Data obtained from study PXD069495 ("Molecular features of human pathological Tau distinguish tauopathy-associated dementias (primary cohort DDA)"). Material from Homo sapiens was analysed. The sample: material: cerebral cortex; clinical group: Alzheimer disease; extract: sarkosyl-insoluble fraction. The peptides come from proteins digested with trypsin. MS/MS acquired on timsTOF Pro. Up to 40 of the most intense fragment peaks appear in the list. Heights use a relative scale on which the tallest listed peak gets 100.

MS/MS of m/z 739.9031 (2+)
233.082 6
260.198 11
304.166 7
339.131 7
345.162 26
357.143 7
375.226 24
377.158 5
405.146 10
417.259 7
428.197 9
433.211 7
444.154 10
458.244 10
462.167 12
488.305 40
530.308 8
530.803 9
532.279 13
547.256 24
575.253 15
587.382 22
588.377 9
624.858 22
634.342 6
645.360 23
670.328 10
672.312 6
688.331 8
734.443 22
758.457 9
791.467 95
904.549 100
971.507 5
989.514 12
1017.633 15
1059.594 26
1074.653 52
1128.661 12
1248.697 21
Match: TEC[Propionamide]GLLGFVLDLK (confidence 99%)
Modified residues: propionamide on C3; Molecular formula: C67H111N15O20S; Mass error: +4.5 ppm; Explained intensity: 75%; Bond coverage: 10 of 12; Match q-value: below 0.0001; Species: Homo sapiens
Marked peaks:
233.082 6 none
260.198 11 y(2)
304.166 7 int. GFV
339.131 7 none
345.162 26 int. C[Propionamide]GL
357.143 7 none
375.226 24 y(3)
377.158 5 none
405.146 10 b(3)
417.259 7 none
428.197 9 none
433.211 7 none
444.154 10 b(4)-H2O
458.244 10 int. C[Propionamide]GLL
462.167 12 b(4)
488.305 40 y(4)
530.308 8 none
530.803 9 none
532.279 13 none
547.256 24 a(5)
575.253 15 b(5)
587.382 22 y(5)
588.377 9 none
624.858 22 y(11)++
634.342 6 none
645.360 23 none
670.328 10 b(6)-H2O
672.312 6 none
688.331 8 b(6)
734.443 22 y(6)
758.457 9 none
791.467 95 y(7)
904.549 100 y(8)
971.507 5 none
989.514 12 none
1017.633 15 y(9)
1059.594 26 none
1074.653 52 y(10)
1128.661 12 none
1248.697 21 y(11)